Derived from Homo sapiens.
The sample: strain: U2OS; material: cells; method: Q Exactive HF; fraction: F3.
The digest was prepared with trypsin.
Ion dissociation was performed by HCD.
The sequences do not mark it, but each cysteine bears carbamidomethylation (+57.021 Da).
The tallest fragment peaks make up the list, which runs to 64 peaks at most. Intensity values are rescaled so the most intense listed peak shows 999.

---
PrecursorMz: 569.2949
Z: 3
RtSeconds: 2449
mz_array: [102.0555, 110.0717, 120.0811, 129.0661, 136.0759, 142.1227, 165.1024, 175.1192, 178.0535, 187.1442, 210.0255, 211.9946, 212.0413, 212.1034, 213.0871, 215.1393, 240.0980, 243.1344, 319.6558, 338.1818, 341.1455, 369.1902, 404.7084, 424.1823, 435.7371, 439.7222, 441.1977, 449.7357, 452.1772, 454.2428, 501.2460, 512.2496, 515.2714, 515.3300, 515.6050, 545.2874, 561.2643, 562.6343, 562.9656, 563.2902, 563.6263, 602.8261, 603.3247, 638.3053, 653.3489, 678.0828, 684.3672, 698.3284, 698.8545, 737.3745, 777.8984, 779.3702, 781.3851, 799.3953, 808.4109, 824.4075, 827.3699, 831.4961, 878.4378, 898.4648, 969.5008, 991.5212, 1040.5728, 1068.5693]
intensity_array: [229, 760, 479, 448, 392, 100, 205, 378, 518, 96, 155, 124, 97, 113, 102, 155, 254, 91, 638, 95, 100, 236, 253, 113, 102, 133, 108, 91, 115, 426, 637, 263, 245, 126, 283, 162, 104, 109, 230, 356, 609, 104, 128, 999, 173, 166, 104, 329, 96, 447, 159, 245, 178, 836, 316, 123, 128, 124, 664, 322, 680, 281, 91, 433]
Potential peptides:
* EAVRLDDVAVHYYR (confident)
Modifications: none | Calculated monoisotopic mass: 1704.8584 Da | Precursor error: +2.6 ppm | Share of listed intensity explained: 55% | Bonds covered: 8 of 13 | Measured neutral mass: 1704.863 Da
Ions assigned:
175.12: y1
338.18: y2
501.25: y3
638.31: y4
319.66: y4^2+
737.37: y5
369.19: y5^2+
808.41: y6
404.71: y6^2+
454.24: y7^2+
684.37: b6
799.40: b7
898.46: b8
449.74: b8^2+
969.50: b9
1068.57: b10
781.39: b7-H2O
102.06: a1
1040.57: a10
563.29: p-H2O^3+
110.07: Imm-H
136.08: Imm-Y
563.63: p-H2O^3+ M+1